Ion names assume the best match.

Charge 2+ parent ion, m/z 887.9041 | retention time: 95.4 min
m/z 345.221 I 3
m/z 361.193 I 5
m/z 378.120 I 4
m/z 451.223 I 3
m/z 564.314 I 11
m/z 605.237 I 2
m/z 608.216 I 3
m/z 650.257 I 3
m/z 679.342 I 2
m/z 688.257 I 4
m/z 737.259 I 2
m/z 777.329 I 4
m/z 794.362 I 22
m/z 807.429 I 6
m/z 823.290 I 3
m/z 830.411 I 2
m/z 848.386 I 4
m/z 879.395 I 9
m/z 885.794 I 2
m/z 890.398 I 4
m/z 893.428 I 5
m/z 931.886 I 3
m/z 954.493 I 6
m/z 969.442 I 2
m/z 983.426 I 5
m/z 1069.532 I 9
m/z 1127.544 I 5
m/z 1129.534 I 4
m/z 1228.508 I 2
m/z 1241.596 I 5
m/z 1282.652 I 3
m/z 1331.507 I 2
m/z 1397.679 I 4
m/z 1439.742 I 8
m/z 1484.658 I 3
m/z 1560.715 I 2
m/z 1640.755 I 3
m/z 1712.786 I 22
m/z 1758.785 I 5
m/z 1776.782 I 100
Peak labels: 345.221: y3 | 807.429: y7 | 954.493: y8 | 1069.532: y9 | 1282.652: y12 | 1397.679: y13 | 1331.507: b12 | 688.257: b7-H2O | 879.395: prec-NH3++
Best hit: EM(+15.99)TDGGVDFSFEVIGR
Confidence: 90%
Modified residues: oxidation on M2 | Molecular formula: C76H115N19O28S | Theoretical neutral mass: 1773.7880 Da | Precursor error: +3.2 ppm | Share of listed intensity explained: 16% | Bond coverage: 7 of 15 | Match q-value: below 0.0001 | Measured neutral mass: 1773.794 Da

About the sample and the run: The sample is from Homo sapiens. Sample conditions: material: esophageal biopsy. For digestion, trypsin was used. The peptides were measured on timsTOF Pro 2.